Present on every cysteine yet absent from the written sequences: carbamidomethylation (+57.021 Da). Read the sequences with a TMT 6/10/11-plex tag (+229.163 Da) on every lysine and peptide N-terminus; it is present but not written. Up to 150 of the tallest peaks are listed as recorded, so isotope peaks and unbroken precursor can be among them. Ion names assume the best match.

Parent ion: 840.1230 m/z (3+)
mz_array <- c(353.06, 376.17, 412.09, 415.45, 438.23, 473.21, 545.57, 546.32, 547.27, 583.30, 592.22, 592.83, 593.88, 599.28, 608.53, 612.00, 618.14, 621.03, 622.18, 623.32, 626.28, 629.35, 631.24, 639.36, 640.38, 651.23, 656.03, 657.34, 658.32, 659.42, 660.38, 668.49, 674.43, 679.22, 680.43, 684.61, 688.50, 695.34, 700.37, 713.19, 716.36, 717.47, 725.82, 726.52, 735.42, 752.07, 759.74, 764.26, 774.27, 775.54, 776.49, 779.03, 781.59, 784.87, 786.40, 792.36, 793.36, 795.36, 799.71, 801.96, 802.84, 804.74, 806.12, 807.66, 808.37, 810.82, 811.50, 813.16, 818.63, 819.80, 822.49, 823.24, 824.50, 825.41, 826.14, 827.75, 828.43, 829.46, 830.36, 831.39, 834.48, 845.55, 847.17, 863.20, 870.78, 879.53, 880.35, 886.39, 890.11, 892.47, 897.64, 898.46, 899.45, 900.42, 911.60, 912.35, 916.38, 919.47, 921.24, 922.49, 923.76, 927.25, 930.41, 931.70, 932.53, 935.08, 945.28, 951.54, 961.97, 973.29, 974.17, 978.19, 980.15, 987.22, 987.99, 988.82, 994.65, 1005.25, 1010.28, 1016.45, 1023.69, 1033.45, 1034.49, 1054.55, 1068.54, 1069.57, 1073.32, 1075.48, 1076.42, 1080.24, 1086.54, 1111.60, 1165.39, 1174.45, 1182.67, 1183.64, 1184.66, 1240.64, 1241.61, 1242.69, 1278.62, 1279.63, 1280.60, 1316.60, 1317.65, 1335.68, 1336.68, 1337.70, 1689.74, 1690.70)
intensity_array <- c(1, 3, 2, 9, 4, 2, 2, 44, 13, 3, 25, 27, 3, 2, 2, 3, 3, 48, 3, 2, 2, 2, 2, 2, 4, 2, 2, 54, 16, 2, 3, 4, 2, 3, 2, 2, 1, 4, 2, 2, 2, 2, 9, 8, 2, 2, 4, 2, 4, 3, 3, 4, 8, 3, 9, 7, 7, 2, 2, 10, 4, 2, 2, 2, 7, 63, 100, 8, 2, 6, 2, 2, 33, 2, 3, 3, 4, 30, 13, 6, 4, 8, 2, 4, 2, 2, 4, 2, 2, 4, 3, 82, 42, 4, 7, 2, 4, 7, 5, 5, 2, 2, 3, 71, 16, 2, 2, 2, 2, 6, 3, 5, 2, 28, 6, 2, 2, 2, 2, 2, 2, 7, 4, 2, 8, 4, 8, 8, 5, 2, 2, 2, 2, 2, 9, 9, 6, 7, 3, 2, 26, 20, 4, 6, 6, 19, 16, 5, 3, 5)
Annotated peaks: 376.17: y1, 415.45: y6++, 546.32: y3, 547.27: y3 isotope, 592.22: y10++, 621.03: y11++, 657.34: b5, 658.32: b5 isotope, 725.82: y13++, 801.96: b16++ or y15-H2O++, 810.82: y15++, 829.46: y6, 830.36: y6 isotope, 845.55: b17++, 898.46: b8, 899.45: b8 isotope, 930.41: b19++, 931.70: y18++, 987.22: b20++, 1068.54: b10, 1086.54: y9, 1183.64: y10, 1184.66: y10 isotope, 1240.64: y11, 1241.61: y11 isotope, 1278.62: b12, 1279.63: b12 isotope, 1317.65: b13-H2O, 1335.68: b13, 1336.68: b13 isotope, 1689.74: b17
Suggested sequence: GSP[Oxidation]GIP[Oxidation]GAP[Oxidation]GPIGPP[Oxidation]GSP[Oxidation]GLP[Oxidation]GK
Assignment confidence: fair, 70%
Precursor neutral mass: 2517.347 Da

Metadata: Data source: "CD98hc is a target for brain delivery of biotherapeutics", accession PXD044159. Species of origin: Homo sapiens. Proteins were digested with trypsin. The peptide ions were fragmented by CID; the mass spectrometer was Orbitrap Fusion. Expect fragment mass errors of up to 0.5 m/z.